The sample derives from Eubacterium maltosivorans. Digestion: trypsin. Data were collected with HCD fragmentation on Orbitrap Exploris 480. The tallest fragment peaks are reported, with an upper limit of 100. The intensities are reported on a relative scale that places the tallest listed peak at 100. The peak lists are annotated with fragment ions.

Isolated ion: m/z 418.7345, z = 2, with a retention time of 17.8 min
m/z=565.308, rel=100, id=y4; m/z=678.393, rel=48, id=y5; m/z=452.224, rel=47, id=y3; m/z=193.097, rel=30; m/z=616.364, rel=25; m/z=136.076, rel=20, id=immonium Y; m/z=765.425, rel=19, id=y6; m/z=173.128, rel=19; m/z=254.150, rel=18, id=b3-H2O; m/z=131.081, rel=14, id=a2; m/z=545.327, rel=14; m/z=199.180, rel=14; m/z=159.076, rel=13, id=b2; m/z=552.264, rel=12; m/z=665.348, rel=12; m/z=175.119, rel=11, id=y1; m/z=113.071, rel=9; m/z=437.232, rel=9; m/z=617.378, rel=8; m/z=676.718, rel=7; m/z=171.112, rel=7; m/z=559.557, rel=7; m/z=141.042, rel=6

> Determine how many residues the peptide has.
Residues: 7.

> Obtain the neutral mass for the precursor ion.
Applying (m/z − 1.00728) × 2 yields 835.454 Da.

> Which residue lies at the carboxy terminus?
Arginine [R].

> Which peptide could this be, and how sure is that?
ASLLNYR (99%)

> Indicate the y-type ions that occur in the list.
y1, y3, y4, y5 and y6.

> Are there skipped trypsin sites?
No missed cleavages.